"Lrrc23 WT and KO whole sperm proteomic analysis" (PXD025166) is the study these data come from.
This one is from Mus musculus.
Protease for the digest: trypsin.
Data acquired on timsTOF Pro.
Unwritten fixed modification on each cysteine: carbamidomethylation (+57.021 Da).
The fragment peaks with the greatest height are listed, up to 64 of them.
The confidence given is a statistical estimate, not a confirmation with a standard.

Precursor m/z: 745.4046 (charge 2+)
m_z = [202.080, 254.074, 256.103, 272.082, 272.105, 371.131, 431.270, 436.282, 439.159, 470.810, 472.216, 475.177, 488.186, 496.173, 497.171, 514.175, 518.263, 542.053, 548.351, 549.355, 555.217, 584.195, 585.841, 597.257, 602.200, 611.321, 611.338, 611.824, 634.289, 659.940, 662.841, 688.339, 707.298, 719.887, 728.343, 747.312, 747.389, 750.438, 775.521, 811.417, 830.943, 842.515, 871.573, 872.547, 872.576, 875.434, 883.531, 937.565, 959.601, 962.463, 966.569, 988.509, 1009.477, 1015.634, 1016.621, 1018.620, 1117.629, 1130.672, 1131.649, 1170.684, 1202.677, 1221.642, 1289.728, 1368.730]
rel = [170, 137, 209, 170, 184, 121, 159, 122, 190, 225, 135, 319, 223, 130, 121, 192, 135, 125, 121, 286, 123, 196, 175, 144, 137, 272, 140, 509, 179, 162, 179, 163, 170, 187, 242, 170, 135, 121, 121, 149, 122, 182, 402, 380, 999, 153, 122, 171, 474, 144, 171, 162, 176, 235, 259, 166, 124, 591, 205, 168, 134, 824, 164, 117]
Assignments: 548.351 y4, 871.573 y7 +PLL, 1015.634 y9 +GS, 1130.672 y10 +D, 202.080 b2 +NS, 475.177 b5 +SAD, 470.810 y8-H2O^2, 602.200 b7-NH3
Proposed sequence: NSSADGSPLLLFLR, probable
PTMs: none
Chemical formula: C66H108N18O21
Share of listed intensity explained: 16%
Cleavages seen: 5 of 13
Protein match: Nucleolar protein 9 (Nop9, Q8BMC4)
Residues: 311-324
Measured neutral mass: 1488.795 Da
Order not shown by the fragments: N1-S2, S3-A4, G6-S7, P8-L10, L11-R14